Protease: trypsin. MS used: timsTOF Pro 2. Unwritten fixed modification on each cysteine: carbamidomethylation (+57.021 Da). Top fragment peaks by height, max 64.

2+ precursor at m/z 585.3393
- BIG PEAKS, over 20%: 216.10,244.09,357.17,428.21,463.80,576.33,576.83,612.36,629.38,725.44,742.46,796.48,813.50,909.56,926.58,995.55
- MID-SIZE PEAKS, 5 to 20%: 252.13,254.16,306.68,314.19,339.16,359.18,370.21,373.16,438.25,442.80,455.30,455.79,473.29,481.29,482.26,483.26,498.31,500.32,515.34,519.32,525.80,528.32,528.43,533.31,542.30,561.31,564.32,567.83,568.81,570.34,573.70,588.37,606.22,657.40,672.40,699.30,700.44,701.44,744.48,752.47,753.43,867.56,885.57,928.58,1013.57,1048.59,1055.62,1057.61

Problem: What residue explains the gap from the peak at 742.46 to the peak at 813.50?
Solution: Observed difference: 71.04. Matching residue: alanine (A). Residue mass: 71.04.

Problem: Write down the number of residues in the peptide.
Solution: Residue count: 10.

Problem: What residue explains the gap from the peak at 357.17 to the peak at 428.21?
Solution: Gap: 71.04 | Match: alanine (A) | Residue mass: 71.04

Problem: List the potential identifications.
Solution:
* NELAINALRR [99%]

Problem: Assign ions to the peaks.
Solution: [(216.10, "a2"), (244.09, "b2"), (306.68, "y5-17^2+"), (314.19, "y2-17"), (339.16, "b3-18"), (357.17, "b3"), (370.21, "internal-AINA"), (428.21, "b4"), (463.80, "y8^2+"), (498.31, "y4-17"), (515.34, "y4"), (519.32, "y9-18^2+"), (528.32, "y9^2+"), (576.33, "p-18^2+"), (576.83, "p-17^2+"), (612.36, "y5-17"), (629.38, "y5"), (725.44, "y6-17"), (742.46, "y6"), (796.48, "y7-17"), (813.50, "y7"), (909.56, "y8-17"), (926.58, "y8"), (995.55, "b9"), (1055.62, "y9")]

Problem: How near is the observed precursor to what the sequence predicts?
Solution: The error is -3.1 ppm, given a calculated m/z of 585.3411.

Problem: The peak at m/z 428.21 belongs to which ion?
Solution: The ion observed at m/z 428.21 is b4. It represents the first 4 residues (NELA), charge 1+.